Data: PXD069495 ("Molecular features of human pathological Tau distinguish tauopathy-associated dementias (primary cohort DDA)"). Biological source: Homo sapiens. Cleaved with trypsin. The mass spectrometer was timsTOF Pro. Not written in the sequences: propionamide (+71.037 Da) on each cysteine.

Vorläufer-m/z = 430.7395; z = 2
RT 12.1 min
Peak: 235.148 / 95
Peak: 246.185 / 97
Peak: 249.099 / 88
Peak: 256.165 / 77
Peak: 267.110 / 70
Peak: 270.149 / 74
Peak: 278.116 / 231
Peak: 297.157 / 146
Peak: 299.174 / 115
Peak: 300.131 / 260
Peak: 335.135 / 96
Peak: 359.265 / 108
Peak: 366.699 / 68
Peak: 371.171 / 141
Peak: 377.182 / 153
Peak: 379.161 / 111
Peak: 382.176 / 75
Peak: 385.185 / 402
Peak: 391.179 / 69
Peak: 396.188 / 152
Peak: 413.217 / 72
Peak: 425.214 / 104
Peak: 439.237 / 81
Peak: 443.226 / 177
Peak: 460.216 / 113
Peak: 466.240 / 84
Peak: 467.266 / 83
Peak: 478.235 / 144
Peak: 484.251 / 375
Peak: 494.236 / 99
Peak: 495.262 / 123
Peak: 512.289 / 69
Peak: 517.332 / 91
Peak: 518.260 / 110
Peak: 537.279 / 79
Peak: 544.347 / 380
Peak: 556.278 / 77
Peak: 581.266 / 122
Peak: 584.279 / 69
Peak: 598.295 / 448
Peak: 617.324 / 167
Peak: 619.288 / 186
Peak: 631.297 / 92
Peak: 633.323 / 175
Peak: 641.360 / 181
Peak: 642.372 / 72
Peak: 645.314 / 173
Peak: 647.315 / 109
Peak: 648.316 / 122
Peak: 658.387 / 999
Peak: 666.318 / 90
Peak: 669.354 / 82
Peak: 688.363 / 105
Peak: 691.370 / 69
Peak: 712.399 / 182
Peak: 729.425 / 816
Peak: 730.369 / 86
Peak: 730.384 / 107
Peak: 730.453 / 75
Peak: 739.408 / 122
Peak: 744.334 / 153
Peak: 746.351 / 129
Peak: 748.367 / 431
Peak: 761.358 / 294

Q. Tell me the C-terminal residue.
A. Lysine [K].

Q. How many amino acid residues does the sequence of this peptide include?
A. Length: 8 residues.

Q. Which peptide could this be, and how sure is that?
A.
  MANGQLVK: very high

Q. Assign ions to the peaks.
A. 246.19 y2 | 299.17 int(GQL) | 300.13 int(NGQ) | 359.27 y3 | 413.22 int(NGQL) | 544.35 y5 | 641.36 y6-NH3 | 658.39 y6 | 712.40 y7-NH3 | 729.43 y7

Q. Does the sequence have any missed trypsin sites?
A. No, none.

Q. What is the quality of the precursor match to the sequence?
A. Referenced to the computed m/z of 430.7366, the error is +6.8 ppm.